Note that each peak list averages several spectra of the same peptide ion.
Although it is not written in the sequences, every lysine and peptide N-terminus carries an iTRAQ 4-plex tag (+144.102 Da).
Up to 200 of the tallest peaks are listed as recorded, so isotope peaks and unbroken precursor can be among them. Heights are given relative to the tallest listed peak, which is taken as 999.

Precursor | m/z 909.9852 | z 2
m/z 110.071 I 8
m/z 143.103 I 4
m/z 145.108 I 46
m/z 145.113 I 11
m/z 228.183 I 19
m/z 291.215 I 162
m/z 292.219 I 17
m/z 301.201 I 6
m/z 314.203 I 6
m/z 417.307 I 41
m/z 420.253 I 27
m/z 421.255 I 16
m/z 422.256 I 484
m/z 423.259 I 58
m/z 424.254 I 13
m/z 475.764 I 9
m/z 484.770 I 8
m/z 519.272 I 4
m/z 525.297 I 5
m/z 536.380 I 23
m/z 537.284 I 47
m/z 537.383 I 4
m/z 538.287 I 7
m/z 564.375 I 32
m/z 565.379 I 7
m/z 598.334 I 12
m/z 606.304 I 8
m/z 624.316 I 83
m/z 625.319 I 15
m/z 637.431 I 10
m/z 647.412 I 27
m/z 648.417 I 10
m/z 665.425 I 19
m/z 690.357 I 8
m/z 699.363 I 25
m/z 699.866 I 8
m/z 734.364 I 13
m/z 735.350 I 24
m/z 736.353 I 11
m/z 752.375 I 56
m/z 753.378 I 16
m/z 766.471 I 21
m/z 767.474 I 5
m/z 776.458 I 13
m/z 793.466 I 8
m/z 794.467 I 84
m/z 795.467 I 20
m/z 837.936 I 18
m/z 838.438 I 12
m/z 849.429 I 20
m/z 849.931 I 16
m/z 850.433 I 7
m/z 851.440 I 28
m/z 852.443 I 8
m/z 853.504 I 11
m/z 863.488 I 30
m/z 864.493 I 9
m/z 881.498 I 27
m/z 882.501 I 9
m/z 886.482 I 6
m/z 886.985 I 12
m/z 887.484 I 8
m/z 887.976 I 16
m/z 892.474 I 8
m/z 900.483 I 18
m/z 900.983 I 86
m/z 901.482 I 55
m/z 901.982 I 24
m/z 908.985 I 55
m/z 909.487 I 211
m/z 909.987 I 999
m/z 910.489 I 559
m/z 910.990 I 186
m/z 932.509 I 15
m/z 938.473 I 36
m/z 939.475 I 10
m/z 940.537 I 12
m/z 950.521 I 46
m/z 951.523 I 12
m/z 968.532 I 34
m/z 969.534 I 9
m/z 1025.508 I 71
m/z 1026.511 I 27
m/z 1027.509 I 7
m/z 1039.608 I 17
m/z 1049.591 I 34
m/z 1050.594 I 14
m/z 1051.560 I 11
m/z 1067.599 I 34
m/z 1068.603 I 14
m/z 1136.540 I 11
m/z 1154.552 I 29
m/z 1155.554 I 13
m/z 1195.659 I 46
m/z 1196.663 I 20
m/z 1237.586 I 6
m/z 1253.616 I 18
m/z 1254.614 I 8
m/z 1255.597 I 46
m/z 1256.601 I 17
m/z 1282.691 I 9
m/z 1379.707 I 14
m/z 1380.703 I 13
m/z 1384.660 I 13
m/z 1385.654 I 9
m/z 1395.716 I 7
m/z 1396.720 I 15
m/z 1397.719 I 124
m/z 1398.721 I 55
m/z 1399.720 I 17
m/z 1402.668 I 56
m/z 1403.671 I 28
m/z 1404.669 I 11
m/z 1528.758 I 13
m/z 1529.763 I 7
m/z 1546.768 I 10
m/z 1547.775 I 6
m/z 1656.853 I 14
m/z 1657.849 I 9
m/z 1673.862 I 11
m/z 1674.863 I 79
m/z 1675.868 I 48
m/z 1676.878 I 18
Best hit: KFTESSVQSDMK - 0.99
Modifications: only the fixed ones; Elemental formula: C70[13C]9H131N18[15N]3O25S; Backbone bonds with an ion: 11 of 11
Assigned peaks: 145.108 tag ion; 291.215 y(1); 292.219 y(1) 13C; 417.307 b(1); 422.256 y(2); 423.259 y(2) 13C; 475.764 b(6)-H2O++; 484.770 b(6)++; 519.272 y(3)-H2O; 525.297 b(7)-H2O++; 536.380 a(2); 537.284 y(3); 537.383 a(2) 13C; 538.287 y(3) 13C; 564.375 b(2); 565.379 b(2) 13C; 598.334 b(8)++; 606.304 y(4)-H2O; 624.316 y(4); 625.319 y(4) 13C; 637.431 a(3); 647.412 b(3)-H2O; 648.417 b(3)-H2O 13C; 665.425 b(3); 690.357 b(10)-H2O++; 699.363 b(10)++; 699.866 b(10)++ 13C; 734.364 y(5)-H2O; 735.350 y(5)-NH3; 736.353 y(5)-NH3 13C; 752.375 y(5); 753.378 y(5) 13C; 766.471 a(4); 767.474 a(4) 13C; 776.458 b(4)-H2O; 794.467 b(4); 795.467 b(4) 13C; 851.440 y(6); 852.443 y(6) 13C; 853.504 a(5); 863.488 b(5)-H2O; 864.493 b(5)-H2O 13C; 881.498 b(5); 882.501 b(5) 13C; 900.983 prec-H2O++; 901.482 prec-H2O++ 13C; 901.982 prec-H2O++ 13C2; 909.987 prec++; 910.489 prec++ 13C; 910.990 prec++ 13C2; 938.473 y(7); 939.475 y(7) 13C; 940.537 a(6); 950.521 b(6)-H2O; 951.523 b(6)-H2O 13C; 968.532 b(6); 969.534 b(6) 13C; 1025.508 y(8); 1026.511 y(8) 13C; 1027.509 y(8) 13C2; 1039.608 a(7); 1049.591 b(7)-H2O; 1050.594 b(7)-H2O 13C; 1067.599 b(7); 1068.603 b(7) 13C; 1136.540 y(9)-H2O; 1154.552 y(9); 1155.554 y(9) 13C; 1195.659 b(8); 1196.663 b(8) 13C; 1237.586 y(10)-H2O; 1255.597 y(10); 1256.601 y(10) 13C; 1282.691 b(9); 1379.707 b(10)-H2O; 1380.703 b(10)-H2O 13C; 1384.660 y(11)-H2O; 1385.654 y(11)-H2O 13C; 1397.719 b(10); 1398.721 b(10) 13C; 1399.720 b(10) 13C2; 1402.668 y(11); 1403.671 y(11) 13C; 1404.669 y(11) 13C2; 1528.758 b(11); 1529.763 b(11) 13C

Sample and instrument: Source species: Plasmodium falciparum. These are HCD spectra.